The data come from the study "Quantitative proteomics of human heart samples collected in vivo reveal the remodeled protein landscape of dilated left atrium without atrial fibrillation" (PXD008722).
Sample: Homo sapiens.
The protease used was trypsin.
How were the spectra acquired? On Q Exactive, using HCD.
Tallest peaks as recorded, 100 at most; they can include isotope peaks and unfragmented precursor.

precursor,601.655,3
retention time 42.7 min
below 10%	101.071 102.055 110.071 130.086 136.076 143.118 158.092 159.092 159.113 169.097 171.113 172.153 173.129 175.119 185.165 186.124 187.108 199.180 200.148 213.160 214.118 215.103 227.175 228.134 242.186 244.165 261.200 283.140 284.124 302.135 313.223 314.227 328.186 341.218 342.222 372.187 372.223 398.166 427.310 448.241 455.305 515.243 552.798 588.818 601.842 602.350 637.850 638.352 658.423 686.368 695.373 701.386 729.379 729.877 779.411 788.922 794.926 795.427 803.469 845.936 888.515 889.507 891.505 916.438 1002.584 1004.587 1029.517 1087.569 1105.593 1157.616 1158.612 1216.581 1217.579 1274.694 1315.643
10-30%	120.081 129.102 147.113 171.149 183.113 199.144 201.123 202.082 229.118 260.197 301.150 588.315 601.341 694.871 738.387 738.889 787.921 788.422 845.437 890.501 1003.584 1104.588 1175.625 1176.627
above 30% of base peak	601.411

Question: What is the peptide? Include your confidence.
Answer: LDVSNVATDTERLELK
Confidence: 0.99

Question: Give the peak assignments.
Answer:
| m/z | ion |
|---|---|
| 147.113 | y1 |
| 260.197 | y2 |
| 658.423 | y5 |
| 888.515 | y7 |
| 1104.588 | y9 |
| 552.798 | y9²⁺ |
| 1175.625 | y10 |
| 588.315 | y10²⁺ |
| 1274.694 | y11 |
| 637.850 | y11²⁺ |
| 694.871 | y12²⁺ |
| 738.387 | y13²⁺ |
| 787.921 | y14²⁺ |
| 845.437 | y15²⁺ |
| 229.118 | b2 |
| 328.186 | b3 |
| 129.102 | y1-H2O |
| 130.086 | y1-NH3 |
| 242.186 | y2-H2O |
| 1087.569 | y9-NH3 |
| 1157.616 | y10-H2O |
| 729.379 | y13-H2O²⁺ |
| 729.877 | y13-NH3²⁺ |
| 779.411 | y14-NH3²⁺ |
| 201.123 | a2 |
| 143.118 | int VA-CO |
| 159.113 | int VS-CO |
| 169.097 | int VS-H2O |
| 171.113 | int VA |
| 186.124 | int NV-CO |
| 187.108 | int VS |
| 202.082 | int SN |
| 214.118 | int NV |
| 215.103 | int DV |
| 283.140 | int VSN-H2O |
| 284.124 | int DVS-H2O |
| 301.150 | int VSN |
| 302.135 | int DVS |
| 372.187 | int SNVA |
| 102.055 | imm E |
| 261.200 | y2 iso1 |
| 588.818 | y10²⁺ iso1 |
| 638.352 | y11²⁺ iso1 |
| 695.373 | y12²⁺ iso1 |
| 738.889 | y13²⁺ iso1 |
| 788.422 | y14²⁺ iso1 |
| 788.922 | y14²⁺ iso2 |
| 845.936 | y15²⁺ iso1 |
| 1105.593 | y9 iso1 |
| 1158.612 | y10-H2O iso1 |
| 1176.627 | y10 iso1 |